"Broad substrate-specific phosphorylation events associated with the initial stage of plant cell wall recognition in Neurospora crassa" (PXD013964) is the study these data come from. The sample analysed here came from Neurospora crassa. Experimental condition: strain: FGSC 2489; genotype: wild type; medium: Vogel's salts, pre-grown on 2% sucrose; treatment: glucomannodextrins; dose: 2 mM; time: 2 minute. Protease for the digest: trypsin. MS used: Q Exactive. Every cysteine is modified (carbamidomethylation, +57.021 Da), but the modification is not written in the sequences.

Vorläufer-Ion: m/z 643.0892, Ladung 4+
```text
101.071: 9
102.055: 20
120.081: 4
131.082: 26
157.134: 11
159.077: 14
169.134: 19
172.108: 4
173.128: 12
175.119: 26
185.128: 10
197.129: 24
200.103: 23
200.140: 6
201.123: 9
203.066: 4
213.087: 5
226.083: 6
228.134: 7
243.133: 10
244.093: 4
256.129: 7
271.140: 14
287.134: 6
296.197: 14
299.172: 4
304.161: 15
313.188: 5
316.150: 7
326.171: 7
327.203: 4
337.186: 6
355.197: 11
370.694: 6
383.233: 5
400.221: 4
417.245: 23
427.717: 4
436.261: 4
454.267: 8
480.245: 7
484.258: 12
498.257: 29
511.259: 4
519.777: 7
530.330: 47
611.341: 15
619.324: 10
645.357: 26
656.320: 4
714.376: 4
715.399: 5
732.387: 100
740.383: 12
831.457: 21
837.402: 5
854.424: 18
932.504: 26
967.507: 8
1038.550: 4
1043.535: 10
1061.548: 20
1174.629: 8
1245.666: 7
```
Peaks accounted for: 101.071 (imm. Q), 102.055 (imm. E), 131.082 (a2), 157.134 (internal LA-28), 159.077 (b2), 169.134 (internal PV-28), 172.108 (internal AQ-28), 173.128 (internal TV-28), 175.119 (y1), 185.128 (internal LA), 197.129 (internal PV), 200.103 (internal AQ), 201.123 (internal TV), 203.066 (internal SD), 226.083 (internal EN-18), 228.134 (a3), 243.133 (internal IE), 244.093 (internal EN), 256.129 (b3), 271.140 (internal AQA), 287.134 (y2-17), 296.197 (internal PVV), 299.172 (internal NLA), 304.161 (y2), 313.188 (internal LAQ), 316.150 (internal SDI), 327.203 (a4), 337.186 (b4-18), 355.197 (b4), 400.221 (y3-17), 417.245 (y3), 454.267 (b5), 498.257 (internal PVVSD), 530.330 (y4), 611.341 (internal PVVSDI), 645.357 (y5), 656.320 (b7), 714.376 (y6-18), 732.387 (y6), 831.457 (y7), 932.504 (y8), 1043.535 (y9-18), 1061.548 (y9), 1174.629 (y10), 1245.666 (y11)
Best match: SAPVVSDIENLAQALETVSDLLER (99%)
Modifications: none; Calculated mass: 2568.3283 Da; Precursor error: -0.2 ppm; Protein: Eukaryotic translation initiation factor 3 subunit F (1A9.200, Q9P748); Residues: 212-235; Taxon: Neurospora crassa